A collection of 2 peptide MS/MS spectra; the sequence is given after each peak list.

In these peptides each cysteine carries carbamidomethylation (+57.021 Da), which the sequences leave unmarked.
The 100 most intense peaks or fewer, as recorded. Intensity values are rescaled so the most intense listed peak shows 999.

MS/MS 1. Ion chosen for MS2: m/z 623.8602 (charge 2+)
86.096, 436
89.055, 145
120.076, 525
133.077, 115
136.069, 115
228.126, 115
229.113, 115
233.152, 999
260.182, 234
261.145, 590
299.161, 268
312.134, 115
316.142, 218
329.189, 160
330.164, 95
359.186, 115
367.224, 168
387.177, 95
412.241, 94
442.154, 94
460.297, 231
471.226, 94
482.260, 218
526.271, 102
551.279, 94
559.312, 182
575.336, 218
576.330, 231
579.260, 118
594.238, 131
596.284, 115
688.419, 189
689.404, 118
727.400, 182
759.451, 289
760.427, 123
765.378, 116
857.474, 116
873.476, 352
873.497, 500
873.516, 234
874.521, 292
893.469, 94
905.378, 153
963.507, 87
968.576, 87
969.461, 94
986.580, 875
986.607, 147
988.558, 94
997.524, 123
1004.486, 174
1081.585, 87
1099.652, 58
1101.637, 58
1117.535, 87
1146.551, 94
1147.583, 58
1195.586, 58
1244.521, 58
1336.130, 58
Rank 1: FIINALDSLLK - confident, 99%
PTMs: none
Mass error: -22.0 ppm
Neutral mass: 1245.706 Da
Matched peaks:
y9: 986.580
a1: 120.076
y8: 873.497
immonium L/I: 86.096
y7: 759.451
y4: 460.297
LDS internal: 316.142
y5: 575.336
y6: 688.419
b5: 559.312
ALDS internal: 387.177
y9-H2O: 968.576
y10: 1099.652

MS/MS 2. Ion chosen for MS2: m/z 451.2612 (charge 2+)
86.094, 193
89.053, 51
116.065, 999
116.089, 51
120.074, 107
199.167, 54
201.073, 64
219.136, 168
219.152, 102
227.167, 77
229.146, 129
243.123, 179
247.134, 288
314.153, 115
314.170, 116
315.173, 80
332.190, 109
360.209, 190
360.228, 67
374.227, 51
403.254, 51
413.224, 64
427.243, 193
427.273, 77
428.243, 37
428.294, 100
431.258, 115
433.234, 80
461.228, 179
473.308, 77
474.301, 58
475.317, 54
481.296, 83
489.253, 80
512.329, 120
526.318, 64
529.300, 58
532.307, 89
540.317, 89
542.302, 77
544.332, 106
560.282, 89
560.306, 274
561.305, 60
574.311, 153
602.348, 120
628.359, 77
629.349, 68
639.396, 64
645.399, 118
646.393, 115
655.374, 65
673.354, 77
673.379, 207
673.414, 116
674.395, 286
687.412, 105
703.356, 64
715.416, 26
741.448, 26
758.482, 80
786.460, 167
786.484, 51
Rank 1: FVLLEALP - fairly confident, 90%
PTMs: none
Mass error: -26.8 ppm
Neutral mass: 900.508 Da
Matched peaks:
y1: 116.065
b2: 247.134
b6: 673.379
immonium L/I: 86.094
y2: 229.146
b5: 602.348
a1: 120.074
a2: 219.152
y5: 542.302
b4: 473.308
b3: 360.228
b6-H2O: 655.374
b7: 786.484

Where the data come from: Sample conditions: organism: Helicobacter pylori. Digested with trypsin.